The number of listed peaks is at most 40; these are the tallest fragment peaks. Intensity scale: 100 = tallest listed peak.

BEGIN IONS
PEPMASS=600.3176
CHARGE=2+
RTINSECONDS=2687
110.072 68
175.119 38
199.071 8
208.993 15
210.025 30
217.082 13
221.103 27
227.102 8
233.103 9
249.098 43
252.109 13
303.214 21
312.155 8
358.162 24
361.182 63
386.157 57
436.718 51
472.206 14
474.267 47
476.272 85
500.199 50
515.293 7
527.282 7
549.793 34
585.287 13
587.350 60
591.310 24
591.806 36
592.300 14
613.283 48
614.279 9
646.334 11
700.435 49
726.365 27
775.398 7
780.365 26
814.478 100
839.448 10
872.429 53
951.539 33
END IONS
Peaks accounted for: 175.119 -> y1 +R; 361.182 -> y3 +GE; 474.267 -> y4 +I; 587.350 -> y5 +L; 700.435 -> y6 +L; 814.478 -> y7 +N; 951.539 -> y8 +H; 476.272 -> y8²⁺; 249.098 -> b2 +[Gln->pyro-Glu]-QH; 386.157 -> b3 +H; 500.199 -> b4 +N; 613.283 -> b5 +L; 726.365 -> b6 +L; 839.448 -> b7 +I; 221.103 -> a2; 358.162 -> a3; 472.206 -> a4; 585.287 -> a5; 591.310 -> prec-H2O²⁺; 591.806 -> prec-NH3²⁺; 252.109 -> int(HN); 110.072 -> imm(H)
What it could be:
1. [Gln->pyro-Glu]-QHHNLLIGER	almost certain
Elemental formula: C52H82N18O15 | Intensity explained: 74% | Cleavages seen: 7 of 9 | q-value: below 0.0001 | Neutral mass: 1198.621 Da | Order taken from the database: Q1-H2, G8-E9

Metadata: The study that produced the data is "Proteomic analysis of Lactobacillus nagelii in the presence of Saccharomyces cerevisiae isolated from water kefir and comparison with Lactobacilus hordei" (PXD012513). Digestion enzyme: trypsin. Recorded with HCD fragmentation (instrument: Q Exactive HF).